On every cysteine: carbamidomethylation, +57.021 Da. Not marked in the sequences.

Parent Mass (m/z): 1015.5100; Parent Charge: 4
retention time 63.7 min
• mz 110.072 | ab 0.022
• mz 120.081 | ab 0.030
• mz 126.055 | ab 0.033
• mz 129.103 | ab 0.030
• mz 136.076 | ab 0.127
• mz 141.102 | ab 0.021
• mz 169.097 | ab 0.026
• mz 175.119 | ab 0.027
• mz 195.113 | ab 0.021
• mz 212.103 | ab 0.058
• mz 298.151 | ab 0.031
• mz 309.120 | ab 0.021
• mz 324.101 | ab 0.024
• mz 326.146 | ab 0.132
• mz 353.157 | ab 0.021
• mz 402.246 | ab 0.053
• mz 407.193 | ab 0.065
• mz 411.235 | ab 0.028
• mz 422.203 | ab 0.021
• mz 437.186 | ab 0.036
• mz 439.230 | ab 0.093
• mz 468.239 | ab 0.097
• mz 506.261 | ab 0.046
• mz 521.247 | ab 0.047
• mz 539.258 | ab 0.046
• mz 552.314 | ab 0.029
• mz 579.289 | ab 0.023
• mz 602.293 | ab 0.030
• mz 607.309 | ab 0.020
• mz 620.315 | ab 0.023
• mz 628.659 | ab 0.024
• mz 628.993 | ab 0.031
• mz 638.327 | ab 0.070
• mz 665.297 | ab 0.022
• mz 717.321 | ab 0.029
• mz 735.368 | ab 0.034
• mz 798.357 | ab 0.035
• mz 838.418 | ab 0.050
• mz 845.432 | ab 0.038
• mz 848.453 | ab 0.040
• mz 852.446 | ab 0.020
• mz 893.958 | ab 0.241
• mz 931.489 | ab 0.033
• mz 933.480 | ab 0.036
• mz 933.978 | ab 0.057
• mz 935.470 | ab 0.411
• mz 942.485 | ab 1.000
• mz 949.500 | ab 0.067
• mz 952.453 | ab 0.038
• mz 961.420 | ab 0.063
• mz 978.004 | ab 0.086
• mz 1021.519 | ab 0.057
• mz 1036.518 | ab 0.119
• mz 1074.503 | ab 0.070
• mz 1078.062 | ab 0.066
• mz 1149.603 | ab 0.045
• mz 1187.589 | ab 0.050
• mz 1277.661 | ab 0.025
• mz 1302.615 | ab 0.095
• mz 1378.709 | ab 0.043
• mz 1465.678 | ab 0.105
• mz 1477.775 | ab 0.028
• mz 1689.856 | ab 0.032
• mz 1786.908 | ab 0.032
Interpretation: GGHTSVVCYLLDYPNNLLSAPPPDVTQLTPPSHDLNR as its M+1 isotope
ID confidence: 0.85
Other possibilities: another sequence or form [0.15]
Modifications: only the fixed ones
Share of listed intensity explained: 89%
Bond coverage: 24 of 36
Assignments: y1 175.119, y3 402.246, y7 838.418, y8 935.470, y8^2+ 468.239, y9 1036.518, y10 1149.603, y11 1277.661, y12 1378.709, y13 1477.775, y15 1689.856, y15^2+ 845.432, y16 1786.908, y16^2+ 893.958, y17^2+ 942.485, y17^3+ 628.659, y18^2+ 978.004, y19^2+ 1021.519, y20^2+ 1078.062, b4 353.157, b6 539.258, b7 638.327, b8 798.357, b9 961.420, b10 1074.503, b11 1187.589, b12 1302.615, b13 1465.678, b17^2+ 952.453, y17-H2O^2+ 933.480, y17-NH3^2+ 933.978, b6-H2O 521.247, b7-H2O 620.315, int(AP-CO) 141.102, int(AP) 169.097, int(PP) 195.113, int(PN) 212.103, int(CY) 324.101, int(HTS) 326.146, int(PPPD) 407.193, int(CYL) 437.186, int(PNNL) 439.230, int(PPPDV) 506.261, int(PNNLL) 552.314, int(PPPDVT) 607.309, immonium H 110.072, immonium Y 136.076, y17^3+ 13C 628.993

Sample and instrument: Species sampled: Homo sapiens. Conditions of this sample: strain: HEK293; material: cells; fraction: 02. Cleaved with trypsin. The fragmentation method was HCD.